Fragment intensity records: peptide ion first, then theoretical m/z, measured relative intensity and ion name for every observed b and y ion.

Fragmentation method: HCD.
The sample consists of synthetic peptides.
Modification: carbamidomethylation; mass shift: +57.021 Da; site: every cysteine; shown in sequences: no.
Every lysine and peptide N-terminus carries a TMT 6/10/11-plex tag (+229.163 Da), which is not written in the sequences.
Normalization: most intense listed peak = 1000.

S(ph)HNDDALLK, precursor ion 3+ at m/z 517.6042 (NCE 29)
- m/z 245.184: 10 "y2^2"
- m/z 301.726: 10 "y3^2"
- m/z 324.639: 50 "b3^2"
- m/z 376.276: 580 "y1"
- m/z 382.152: 120 "b4^2"
- m/z 439.666: 660 "b5^2"
- m/z 475.184: 1000 "b6^2"
- m/z 489.360: 880 "y2"
- m/z 531.726: 130 "b7^2"
- m/z 588.268: 20 "b8^2"
- m/z 602.444: 240 "y3"
- m/z 673.481: 100 "y4"
- m/z 788.508: 50 "y5"
- m/z 878.324: 20 "b5"
- m/z 903.535: 20 "y6"
- m/z 949.361: 70 "b6"
- m/z 1062.445: 20 "b7"

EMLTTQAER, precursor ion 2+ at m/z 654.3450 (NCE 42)
- m/z 175.119: 1000 "y1"
- m/z 304.162: 80 "y2"
- m/z 359.213: 550 "b1"
- m/z 375.199: 70 "y3"
- m/z 490.253: 510 "b2"
- m/z 503.257: 70 "y4"
- m/z 603.337: 460 "b3"
- m/z 704.385: 350 "b4"
- m/z 805.433: 180 "b5"
- m/z 818.437: 120 "y7"
- m/z 933.491: 130 "b6"
- m/z 949.477: 270 "y8"
- m/z 1004.528: 70 "b7"

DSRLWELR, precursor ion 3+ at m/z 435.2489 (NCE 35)
- m/z 175.119: 330 "y1"
- m/z 288.203: 580 "y2"
- m/z 294.669: 190 "b3^2"
- m/z 345.197: 640 "b1"
- m/z 351.211: 30 "b4^2"
- m/z 417.246: 170 "y3"
- m/z 432.229: 60 "b2"
- m/z 436.759: 20 "y6^2"
- m/z 444.250: 120 "b5^2"
- m/z 480.275: 1000 "y7^2"
- m/z 508.772: 450 "b6^2"
- m/z 565.314: 60 "b7^2"
- m/z 603.325: 200 "y4"
- m/z 716.409: 110 "y5"

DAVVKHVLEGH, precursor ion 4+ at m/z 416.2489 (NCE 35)
- m/z 156.077: 320 "y1"
- m/z 213.098: 260 "y2"
- m/z 342.141: 110 "y3"
- m/z 345.197: 120 "b1"
- m/z 346.180: 50 "y6^2"
- m/z 350.208: 10 "y7^3"
- m/z 370.234: 130 "b6^3"
- m/z 403.257: 40 "b7^3"
- m/z 416.234: 300 "b2"
- m/z 440.952: 10 "b8^3"
- m/z 455.225: 170 "y4"
- m/z 483.966: 10 "b9^3"
- m/z 486.318: 1000 "b5^2"
- m/z 502.973: 20 "b10^3"
- m/z 515.303: 240 "b3"
- m/z 524.809: 20 "y7^2"
- m/z 554.293: 50 "y5"
- m/z 554.848: 210 "b6^2"
- m/z 574.343: 10 "y8^2"
- m/z 604.382: 10 "b7^2"
- m/z 614.371: 40 "b4"
- m/z 691.352: 10 "y6"

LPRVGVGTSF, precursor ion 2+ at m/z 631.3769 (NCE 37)
- m/z 166.086: 290 "y1"
- m/z 253.118: 350 "y2"
- m/z 343.254: 610 "b1"
- m/z 354.166: 20 "y3"
- m/z 376.753: 30 "b5^2"
- m/z 411.187: 20 "y4"
- m/z 426.287: 30 "b6^2"
- m/z 454.798: 60 "b7^2"
- m/z 505.321: 120 "b8^2"
- m/z 548.837: 200 "b9^2"
- m/z 596.408: 30 "b3"
- m/z 666.346: 30 "y7"
- m/z 752.498: 30 "b5"
- m/z 822.447: 30 "y8"
- m/z 851.566: 40 "b6"
- m/z 908.588: 50 "b7"
- m/z 919.500: 1000 "y9"
- m/z 1009.636: 30 "b8"

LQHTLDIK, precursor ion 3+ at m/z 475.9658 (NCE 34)
- m/z 304.690: 370 "b3^2"
- m/z 343.254: 240 "b1"
- m/z 355.213: 320 "b4^2"
- m/z 376.276: 490 "y1"
- m/z 411.755: 20 "b5^2"
- m/z 469.269: 150 "b6^2"
- m/z 471.313: 1000 "b2"
- m/z 489.360: 590 "y2"
- m/z 604.387: 630 "y3"
- m/z 608.372: 190 "b3"
- m/z 709.419: 30 "b4"
- m/z 717.471: 300 "y4"
- m/z 818.518: 100 "y5"
- m/z 937.530: 40 "b6"

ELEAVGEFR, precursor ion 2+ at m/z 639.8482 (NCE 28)
- m/z 175.119: 220 "y1"
- m/z 322.187: 1000 "y2"
- m/z 359.213: 190 "b1"
- m/z 472.297: 80 "b2"
- m/z 508.251: 40 "y4"
- m/z 601.339: 210 "b3"
- m/z 607.320: 30 "y5"
- m/z 672.377: 200 "b4"
- m/z 678.357: 180 "y6"
- m/z 771.445: 210 "b5"
- m/z 807.400: 90 "y7"
- m/z 828.466: 110 "b6"
- m/z 920.484: 140 "y8"
- m/z 957.509: 670 "b7"
- m/z 1104.578: 70 "b8"

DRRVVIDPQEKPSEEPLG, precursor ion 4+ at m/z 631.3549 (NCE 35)
- m/z 189.123: 50 "y2"
- m/z 286.176: 190 "y3"
- m/z 329.203: 10 "b3^2"
- m/z 345.197: 100 "b1"
- m/z 361.887: 170 "b7^3"
- m/z 428.272: 20 "b5^2"
- m/z 436.924: 20 "b9^3"
- m/z 479.939: 20 "b10^3"
- m/z 484.814: 40 "b6^2"
- m/z 542.327: 1000 "b7^2"
- m/z 599.025: 260 "b11^3"
- m/z 654.883: 10 "b9^2"
- m/z 660.386: 10 "b13^3"
- m/z 703.400: 50 "b14^3"
- m/z 719.404: 20 "b10^2"
- m/z 746.415: 130 "b15^3"

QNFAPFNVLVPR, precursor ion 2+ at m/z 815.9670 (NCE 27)
- m/z 175.119: 97 "y1"
- m/z 272.172: 806 "y2"
- m/z 358.229: 828 "b1"
- m/z 371.240: 172 "y3"
- m/z 472.272: 398 "b2"
- m/z 484.324: 86 "y4"
- m/z 583.393: 97 "y5"
- m/z 619.340: 548 "b3"
- m/z 690.377: 1000 "b4"
- m/z 787.430: 183 "b5"
- m/z 934.498: 43 "b6"
- m/z 941.557: 742 "y8"
- m/z 1012.594: 366 "y9"
- m/z 1048.541: 97 "b7"
- m/z 1147.610: 97 "b8"
- m/z 1159.662: 194 "y10"
- m/z 1260.694: 183 "b9"
- m/z 1273.705: 344 "y11"
- m/z 1359.762: 366 "b10"

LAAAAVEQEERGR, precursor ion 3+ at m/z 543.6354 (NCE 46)
- m/z 175.119: 350 "y1"
- m/z 194.624: 170 "y3^2"
- m/z 232.140: 250 "y2"
- m/z 259.146: 160 "y4^2"
- m/z 323.667: 20 "y5^2"
- m/z 343.254: 240 "b1"
- m/z 387.696: 160 "y6^2"
- m/z 388.242: 80 "y3"
- m/z 414.291: 340 "b2"
- m/z 452.218: 40 "y7^2"
- m/z 485.328: 680 "b3"
- m/z 501.752: 50 "y8^2"
- m/z 517.284: 70 "y4"
- m/z 537.270: 40 "y9^2"
- m/z 556.366: 1000 "b4"
- m/z 572.789: 50 "y10^2"
- m/z 608.307: 60 "y11^2"
- m/z 627.403: 780 "b5"
- m/z 643.826: 110 "y12^2"
- m/z 646.327: 30 "y5"
- m/z 699.383: 10 "b11^2"
- m/z 726.471: 130 "b6"
- m/z 727.894: 20 "b12^2"
- m/z 774.385: 50 "y6"
- m/z 855.514: 50 "b7"
- m/z 903.428: 40 "y7"
- m/z 1002.496: 20 "y8"
- m/z 1144.571: 10 "y10"

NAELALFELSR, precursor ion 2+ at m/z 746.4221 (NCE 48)
- m/z 175.119: 740 "y1"
- m/z 262.151: 160 "y2"
- m/z 344.213: 590 "b1"
- m/z 375.235: 310 "y3"
- m/z 415.250: 350 "b2"
- m/z 504.278: 70 "y4"
- m/z 544.293: 1000 "b3"
- m/z 651.346: 70 "y5"
- m/z 657.377: 670 "b4"
- m/z 728.414: 810 "b5"
- m/z 764.430: 40 "y6"
- m/z 835.467: 60 "y7"
- m/z 841.498: 230 "b6"
- m/z 948.551: 60 "y8"
- m/z 988.567: 40 "b7"
- m/z 1077.594: 10 "y9"
- m/z 1117.609: 10 "b8"
- m/z 1148.631: 20 "y10"

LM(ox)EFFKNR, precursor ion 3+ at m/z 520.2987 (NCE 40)
- m/z 175.119: 1000 "y1"
- m/z 289.162: 133 "y2"
- m/z 323.714: 83 "y3^2"
- m/z 343.254: 583 "b1"
- m/z 397.248: 100 "y4^2"
- m/z 470.782: 750 "y5^2"
- m/z 535.303: 300 "y6^2"
- m/z 608.821: 17 "y7^2"
- m/z 619.332: 283 "b3"
- m/z 635.867: 83 "b6^2"
- m/z 646.420: 67 "y3"
- m/z 692.889: 50 "b7^2"
- m/z 766.401: 100 "b4"
- m/z 793.488: 100 "y4"
- m/z 913.469: 50 "b5"
- m/z 940.557: 83 "y5"
- m/z 1069.599: 67 "y6"

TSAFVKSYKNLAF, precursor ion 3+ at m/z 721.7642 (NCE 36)
- m/z 331.218: 1000 "b1"
- m/z 418.250: 500 "b2"
- m/z 489.287: 750 "b3"
- m/z 546.845: 1000 "b6^2"
- m/z 590.361: 750 "b7^2"
- m/z 636.355: 750 "b4"
- m/z 671.892: 250 "b8^2"
- m/z 714.934: 500 "y8^2"
- m/z 735.424: 500 "b5"
- m/z 764.469: 250 "y9^2"
- m/z 821.508: 500 "y5"
- m/z 838.003: 250 "y10^2"
- m/z 873.521: 250 "y11^2"
- m/z 907.543: 250 "b10^2"
- m/z 917.037: 750 "y12^2"
- m/z 984.572: 250 "y6"
- m/z 1071.604: 500 "y7"